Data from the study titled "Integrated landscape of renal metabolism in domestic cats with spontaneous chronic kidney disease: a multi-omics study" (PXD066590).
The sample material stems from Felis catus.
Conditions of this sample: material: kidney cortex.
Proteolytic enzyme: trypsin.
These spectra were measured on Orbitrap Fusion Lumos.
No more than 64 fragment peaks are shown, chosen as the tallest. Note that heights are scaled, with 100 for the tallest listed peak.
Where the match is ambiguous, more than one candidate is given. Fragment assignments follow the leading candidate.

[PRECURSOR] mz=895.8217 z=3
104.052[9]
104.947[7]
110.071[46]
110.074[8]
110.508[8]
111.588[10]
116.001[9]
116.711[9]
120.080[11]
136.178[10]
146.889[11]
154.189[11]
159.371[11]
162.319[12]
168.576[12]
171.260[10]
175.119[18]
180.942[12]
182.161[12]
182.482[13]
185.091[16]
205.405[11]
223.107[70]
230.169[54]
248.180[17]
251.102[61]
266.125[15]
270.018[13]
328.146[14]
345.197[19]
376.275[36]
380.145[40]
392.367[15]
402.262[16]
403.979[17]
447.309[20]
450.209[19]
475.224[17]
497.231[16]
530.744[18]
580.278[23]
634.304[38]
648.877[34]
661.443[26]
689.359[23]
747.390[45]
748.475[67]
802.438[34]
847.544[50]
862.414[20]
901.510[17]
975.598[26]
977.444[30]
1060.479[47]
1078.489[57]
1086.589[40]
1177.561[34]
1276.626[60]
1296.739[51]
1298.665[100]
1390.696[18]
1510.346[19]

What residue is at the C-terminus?
K, that is, lysine.

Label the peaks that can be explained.
376.28,y1 +K[TMT6plex]
447.31,y2 +A
661.44,y4 +TL
748.48,y5 +S
847.54,y6 +V
975.60,y7 +Q
1296.74,y10 +PSH
648.88,y10²⁺
345.20,b1 +[TMT6plex]-D
634.30,b4 +SAM
747.39,b5 +I
862.41,b6 +D
977.44,b7 +D
1078.49,b8 +T
1177.56,b9 +V
1276.63,b10 +V
1060.48,b8-H2O
185.09,internal PS
266.13,internal HQ
450.21,internal PSHQ
104.05,immonium M
110.07,immonium H
230.17,whole tag

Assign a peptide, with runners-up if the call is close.
[TMT6plex]-DSAMIDDTVVIPSHQVSTLAK[TMT6plex] [firm, 99%]

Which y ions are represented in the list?
y1, y2, y4, y5, y6, y7 and y10.

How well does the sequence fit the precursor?
Theoretical m/z 895.8226; mass error -1.0 ppm.